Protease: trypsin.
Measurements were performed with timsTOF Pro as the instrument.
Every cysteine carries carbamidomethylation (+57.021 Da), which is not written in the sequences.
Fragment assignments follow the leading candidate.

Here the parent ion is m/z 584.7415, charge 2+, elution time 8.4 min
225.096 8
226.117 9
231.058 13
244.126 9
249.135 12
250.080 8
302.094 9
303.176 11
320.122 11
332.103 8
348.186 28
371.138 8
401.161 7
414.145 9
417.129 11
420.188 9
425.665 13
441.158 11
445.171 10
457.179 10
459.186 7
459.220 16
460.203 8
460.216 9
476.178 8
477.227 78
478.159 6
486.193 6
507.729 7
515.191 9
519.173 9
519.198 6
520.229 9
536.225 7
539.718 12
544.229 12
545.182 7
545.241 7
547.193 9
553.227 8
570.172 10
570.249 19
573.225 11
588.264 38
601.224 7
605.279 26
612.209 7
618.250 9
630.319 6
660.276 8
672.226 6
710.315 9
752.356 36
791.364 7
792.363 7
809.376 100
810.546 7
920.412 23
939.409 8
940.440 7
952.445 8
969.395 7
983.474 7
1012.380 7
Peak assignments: 348.186 [y3] | 477.227 [y4] | 605.279 [y5] | 752.356 [y6] | 809.376 [y7] | 231.058 [b2] | 417.129 [b4] | 244.126 [y2-NH3] | 459.220 [y4-H2O] | 460.203 [y4-NH3] | 588.264 [y5-NH3] | 791.364 [y7-H2O] | 792.363 [y7-NH3] | 920.412 [y8-H2O] | 332.103 [a3] | 302.094 [internal DEG]
Possible peptides:
* DDEGFQESNK, probability 0.99
Calculated mass: 1167.4680 Da; Precursor error: +0.4 ppm; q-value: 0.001; Observed mass: 1167.468 Da